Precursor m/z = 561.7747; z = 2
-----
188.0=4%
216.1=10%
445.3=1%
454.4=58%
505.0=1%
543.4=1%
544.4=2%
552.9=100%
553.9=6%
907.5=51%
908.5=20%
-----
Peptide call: NTPATNTFEK
Certainty: 60%
Alternatives: none found
Annotation: 188.0 (a2) | 216.1 (b2) | 454.4 (y8^2) | 552.9 (parent-H2O^2) | 907.5 (y8) | 908.5 (y8 isotope)

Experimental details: Species in the dataset: Bathymodiolus thermophilus and Bathymodiolus azoricus. Sample details: material: gill tissue. Proteins were proteolysed with trypsin. Fragments were measured at unit resolution, so match them within 0.5 m/z.